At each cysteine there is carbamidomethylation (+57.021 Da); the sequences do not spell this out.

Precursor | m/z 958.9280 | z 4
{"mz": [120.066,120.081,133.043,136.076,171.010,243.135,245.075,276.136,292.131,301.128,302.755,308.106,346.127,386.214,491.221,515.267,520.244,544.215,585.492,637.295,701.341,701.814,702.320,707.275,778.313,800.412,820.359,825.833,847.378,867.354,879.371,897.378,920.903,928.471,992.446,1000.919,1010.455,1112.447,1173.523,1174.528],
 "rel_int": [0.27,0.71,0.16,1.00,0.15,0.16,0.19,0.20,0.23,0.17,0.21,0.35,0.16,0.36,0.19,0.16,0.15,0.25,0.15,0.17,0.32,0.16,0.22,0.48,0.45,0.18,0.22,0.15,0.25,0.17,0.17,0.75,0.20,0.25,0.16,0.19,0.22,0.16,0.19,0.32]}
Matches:
* TQRPAM(ox)VQTEDEYQFCFQAALEYLGSFDHYAT (0.90)
PTMs: oxidation on M6
Elemental formula: C170H242N42O56S2
Bond coverage: 15 of 31
Measured neutral mass: 3831.683 Da
Identified fragments:
120.07  y1
120.08  imm(F)
133.04  imm(C(cam))
136.08  imm(Y)
243.14  internal-LE
245.08  internal-ED
276.14  internal-QF
292.13  internal-YQ
301.13  internal-HY
308.11  internal-FC
346.13  internal-TED
386.21  b3
491.22  y4
515.27  b9 2+
637.30  b11 2+
701.34  b6
701.81  b12 2+
702.32  b12 2+ 13C
800.41  b7
847.38  b14 2+
879.37  y8-H2O
897.38  y8
920.90  b15 2+
928.47  b8
992.45  y9-H2O
1000.92  b16 2+
1010.46  y9
1173.52  y10

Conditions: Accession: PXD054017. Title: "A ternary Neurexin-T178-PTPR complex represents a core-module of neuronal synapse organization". Species listed for the study: Mus musculus and Rattus norvegicus. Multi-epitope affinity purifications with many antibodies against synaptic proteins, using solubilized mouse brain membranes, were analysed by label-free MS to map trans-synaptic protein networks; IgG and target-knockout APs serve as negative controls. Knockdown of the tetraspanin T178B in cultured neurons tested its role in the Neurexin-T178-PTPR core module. Digestion was done with trypsin.